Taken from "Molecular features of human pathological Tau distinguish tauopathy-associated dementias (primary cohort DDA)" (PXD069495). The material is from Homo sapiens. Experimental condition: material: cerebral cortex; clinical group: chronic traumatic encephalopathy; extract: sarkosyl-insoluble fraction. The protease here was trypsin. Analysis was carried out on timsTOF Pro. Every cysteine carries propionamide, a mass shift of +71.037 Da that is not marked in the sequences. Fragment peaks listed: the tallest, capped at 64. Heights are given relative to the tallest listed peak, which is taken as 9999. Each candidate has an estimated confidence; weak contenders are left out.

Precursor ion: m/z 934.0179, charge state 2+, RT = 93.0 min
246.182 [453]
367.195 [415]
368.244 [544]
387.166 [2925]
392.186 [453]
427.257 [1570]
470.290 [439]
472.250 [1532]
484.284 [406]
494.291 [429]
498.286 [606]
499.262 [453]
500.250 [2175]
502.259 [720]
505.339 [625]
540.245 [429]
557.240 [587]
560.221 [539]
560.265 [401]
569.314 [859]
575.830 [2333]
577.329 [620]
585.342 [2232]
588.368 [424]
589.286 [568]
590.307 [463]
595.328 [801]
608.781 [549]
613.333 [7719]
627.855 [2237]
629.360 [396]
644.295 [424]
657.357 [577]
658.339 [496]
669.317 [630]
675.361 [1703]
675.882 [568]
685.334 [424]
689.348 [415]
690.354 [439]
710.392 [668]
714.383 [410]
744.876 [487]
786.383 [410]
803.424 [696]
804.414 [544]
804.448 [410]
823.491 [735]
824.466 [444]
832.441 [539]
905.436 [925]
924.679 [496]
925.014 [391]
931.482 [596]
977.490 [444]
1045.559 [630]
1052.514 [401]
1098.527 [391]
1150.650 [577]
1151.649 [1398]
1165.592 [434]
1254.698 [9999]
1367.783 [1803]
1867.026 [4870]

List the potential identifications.
WAELLPLLQQCQVVR [99%]

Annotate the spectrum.
387.17 b3 | 427.26 internal-AELL | 484.28 y4-NH3 | 500.25 b4 | 585.34 a5 | 595.33 b5-H2O | 613.33 b5 | 627.86 y10++ | 658.34 y5-NH3 | 675.36 y5 | 675.88 y11-NH3++ | 710.39 b6 | 786.38 y6-NH3 | 803.42 y6 | 925.01 precursor-H2O++ | 931.48 y7 | 1254.70 y10 | 1367.78 y11 | 1867.03 precursor

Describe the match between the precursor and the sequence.
The m/z calculates to 934.0166, so the error is +1.4 ppm.

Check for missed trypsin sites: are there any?
No site was missed.